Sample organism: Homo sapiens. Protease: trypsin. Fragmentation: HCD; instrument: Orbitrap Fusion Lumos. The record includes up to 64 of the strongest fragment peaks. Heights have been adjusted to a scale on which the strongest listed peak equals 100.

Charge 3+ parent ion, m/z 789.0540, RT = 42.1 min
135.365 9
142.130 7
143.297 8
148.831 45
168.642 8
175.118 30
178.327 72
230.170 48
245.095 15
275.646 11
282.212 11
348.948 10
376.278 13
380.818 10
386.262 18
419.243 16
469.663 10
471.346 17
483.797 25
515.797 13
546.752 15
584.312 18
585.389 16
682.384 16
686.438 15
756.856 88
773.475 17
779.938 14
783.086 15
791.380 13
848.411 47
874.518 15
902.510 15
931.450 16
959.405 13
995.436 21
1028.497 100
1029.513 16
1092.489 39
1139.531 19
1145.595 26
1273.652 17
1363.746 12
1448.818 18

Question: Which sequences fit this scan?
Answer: {"LK(tmt)NTSEQDQPM(ox)GGWEMIR": "near certain, 99%"}

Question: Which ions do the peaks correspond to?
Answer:
  175.118 y1
  230.170 whole tag
  419.243 y3
  471.346 b2
  546.752 y9^2
  585.389 b3
  686.438 b4
  773.475 b5
  791.380 y6
  848.411 y7
  874.518 a6
  902.510 b6
  995.436 y8
  1028.497 y9-CH4SO
  1092.489 y9
  1145.595 b8
  1273.652 b9

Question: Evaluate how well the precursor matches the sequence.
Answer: Error -0.1 ppm vs. calculated m/z 789.0541.